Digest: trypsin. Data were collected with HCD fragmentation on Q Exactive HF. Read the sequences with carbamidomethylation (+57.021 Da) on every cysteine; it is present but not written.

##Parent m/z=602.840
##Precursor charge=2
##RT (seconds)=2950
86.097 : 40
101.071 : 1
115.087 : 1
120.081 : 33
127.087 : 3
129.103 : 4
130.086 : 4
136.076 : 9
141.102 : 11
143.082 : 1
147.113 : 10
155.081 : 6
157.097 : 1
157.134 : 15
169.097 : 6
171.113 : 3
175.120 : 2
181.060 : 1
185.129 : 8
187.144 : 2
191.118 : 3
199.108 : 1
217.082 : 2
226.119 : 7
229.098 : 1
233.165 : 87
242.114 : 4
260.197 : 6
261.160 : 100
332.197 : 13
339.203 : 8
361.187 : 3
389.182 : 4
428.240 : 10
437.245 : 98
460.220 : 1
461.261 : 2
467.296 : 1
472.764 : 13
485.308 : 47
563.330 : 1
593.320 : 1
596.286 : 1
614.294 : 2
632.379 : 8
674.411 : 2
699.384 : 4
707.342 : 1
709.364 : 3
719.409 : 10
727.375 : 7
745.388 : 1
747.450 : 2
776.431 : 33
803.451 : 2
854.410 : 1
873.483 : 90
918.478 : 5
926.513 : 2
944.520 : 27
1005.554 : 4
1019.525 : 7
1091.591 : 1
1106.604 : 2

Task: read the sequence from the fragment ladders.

Precursor at m/z 602.840 and 2+, hence neutral mass 1203.665 Da.

y ladder, read from the C-terminal end, beginning with water plus a proton (19.018):
y1 147.113: +128.095 = K
y2 260.197: +113.084 = L/I
y4 485.308: +225.111 = a gap, perhaps P + Q
y5 632.379: +147.071 = F
y6 719.409: +87.030 = S
y7 776.431: +57.022 = G
y8 873.483: +97.052 = P
y9 944.520: +71.037 = A
y10 1091.591: +147.071 = F
Whole peptide (MH+) minus the last y ion: 113.08 = L/I

b series, reading in from the N-terminus, initial value a proton (1.007):
b2 261.160: +260.153 = a gap, perhaps F + L/I
b3 332.197: +71.037 = A

These steps get as far as LFAPGSF[225.111]LK, leaving the gaps open. Any L could be I.

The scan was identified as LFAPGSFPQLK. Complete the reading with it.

225.111 = PQ (calculated 225.111)
The peptide's calculated mass is 1203.665 Da.

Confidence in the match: high
Annotation: b2 at 261.160, y8^2 at 437.245, y8 at 873.483, a2 at 233.165, y4 at 485.308, imm(L/I) at 86.097, imm(F) at 120.081, y7 at 776.431, y9 at 944.520, b3 at 332.197, y9^2 at 472.764, internal AP-CO at 141.102, y6 at 719.409, y8-H2O^2 at 428.240, y1 at 147.113, y5 at 632.379, internal PQL at 339.203, internal PQ at 226.119, internal PG at 155.081, internal AP at 169.097, y2 at 260.197, y1-H2O at 129.103, internal PGS at 242.114, internal PGSF at 389.182, y1-NH3 at 130.086, internal PG-CO at 127.087, y9-H2O at 926.513, internal PGSFPQ at 614.294, imm(Q) at 101.071, y10 at 1091.591, internal SFPQ at 460.220, y4-H2O at 467.296